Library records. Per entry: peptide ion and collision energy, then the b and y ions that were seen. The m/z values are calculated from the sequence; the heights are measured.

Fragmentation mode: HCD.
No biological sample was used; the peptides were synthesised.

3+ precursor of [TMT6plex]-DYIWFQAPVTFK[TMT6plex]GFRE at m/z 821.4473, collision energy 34
345.197 47 b1
508.251 64 y4
557.316 8 y7²⁺
621.345 100 b3
655.377 55 y9²⁺
690.896 17 y10²⁺
754.925 12 y11²⁺
807.424 99 b4
828.459 15 y12²⁺
921.499 20 y13²⁺
954.492 44 b5
978.041 9 y14²⁺
1082.551 26 b6
1113.625 13 y7
1153.588 93 b7
1309.747 46 y9
1380.784 12 y10
1508.842 7 y11

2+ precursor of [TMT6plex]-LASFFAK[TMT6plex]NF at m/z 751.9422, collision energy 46
343.254 100 b1
414.291 67 b2
501.323 82 b3
612.381 3 b7²⁺
637.387 27 y3
648.392 55 b4
708.424 21 y4
795.460 42 b5
855.493 11 y5
866.497 15 b6
1160.630 4 y8

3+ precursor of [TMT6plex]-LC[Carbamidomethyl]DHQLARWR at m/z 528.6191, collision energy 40
175.119 50 y1
259.153 1 y3²⁺
294.672 2 y4²⁺
343.254 15 b1
351.214 2 y5²⁺
361.198 17 y2
378.189 14 b4²⁺
415.243 7 y6²⁺
442.218 22 b5²⁺
483.773 78 y7²⁺
498.760 2 b6²⁺
503.285 17 b2
534.279 1 b7²⁺
541.286 2 y8²⁺
588.336 10 y4
612.329 4 b8²⁺
618.312 100 b3
621.301 9 y9²⁺
701.421 10 y5
705.369 10 b9²⁺
755.371 19 b4
829.479 7 y6
883.429 3 b5
1067.551 2 b7

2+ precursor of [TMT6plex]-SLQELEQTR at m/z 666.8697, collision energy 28
175.119 56 y1
276.167 10 y2
317.202 40 b1
404.225 58 y3
430.286 36 b2
533.268 7 y4
558.345 30 b3
646.352 68 y5
687.387 100 b4
775.394 14 y6
800.472 46 b5
903.453 25 y7
929.514 67 b6
1016.537 24 y8
1057.573 16 b7
1158.620 16 b8

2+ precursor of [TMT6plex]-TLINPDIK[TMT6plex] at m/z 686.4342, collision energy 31
331.218 30 b1
376.276 31 y1
444.302 43 b2
489.360 100 y2
557.386 68 b3
604.387 5 y3
671.429 66 b4
701.440 71 y4
768.482 2 b5
815.482 55 y5
883.509 79 b6
928.567 28 y6
996.593 16 b7
1041.651 17 y7

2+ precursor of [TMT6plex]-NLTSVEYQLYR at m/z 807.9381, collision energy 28
175.119 87 y1
338.182 14 y2
344.213 100 b1
451.266 12 y3
457.297 82 b2
558.345 49 b3
579.325 9 y4
645.377 26 b4
742.388 73 y5
744.445 39 b5
871.431 19 y6
873.488 95 b6
1036.551 21 b7
1057.531 28 y8
1158.579 55 y9
1164.610 30 b8
1271.663 29 y10
1277.694 23 b9
1440.757 14 b10

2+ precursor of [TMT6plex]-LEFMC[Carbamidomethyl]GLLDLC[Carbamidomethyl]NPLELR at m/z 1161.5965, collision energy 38
175.119 34 y1
288.203 49 y2
343.254 47 b1
417.246 5 y3
472.297 89 b2
530.330 2 y4
619.365 53 b3
627.382 31 y5
741.425 11 y6
750.406 30 b4
901.456 11 y7
910.436 21 b5
967.458 41 b6
1014.540 100 y8
1080.542 34 b7
1129.567 18 y9
1193.626 13 b8
1242.651 13 y10
1308.653 44 b9
1355.735 6 y11
1412.757 19 y12
1421.737 8 b10
1572.787 17 y13
1581.768 4 b11
1695.811 6 b12
1703.828 13 y14
1850.896 11 y15
1979.939 7 y16

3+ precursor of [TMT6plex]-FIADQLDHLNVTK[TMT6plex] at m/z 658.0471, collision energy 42
376.276 40 y1
377.239 36 b1
470.793 3 y6²⁺
477.323 72 y2
490.323 40 b2
561.360 36 b3
576.392 33 y3
585.311 27 b8²⁺
641.853 3 b9²⁺
676.387 97 b4
690.435 74 y4
698.875 6 b10²⁺
748.409 1 b11²⁺
798.933 1 b12²⁺
803.519 30 y5
804.445 50 b5
917.529 17 b6
940.578 4 y6
1032.556 100 b7
1055.605 3 y7
1169.615 3 b8

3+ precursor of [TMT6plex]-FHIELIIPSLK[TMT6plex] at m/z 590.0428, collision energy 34
257.652 1 b2²⁺
314.194 4 b3²⁺
337.226 24 y4²⁺
376.276 10 y1
378.716 60 b4²⁺
393.768 2 y5²⁺
435.258 100 b5²⁺
489.360 9 y2
491.800 10 b6²⁺
514.298 10 b2
576.392 14 y3
627.382 4 b3
673.445 75 y4
756.424 9 b4
786.529 5 y5
869.508 12 b5
982.592 10 b6
1095.676 3 b7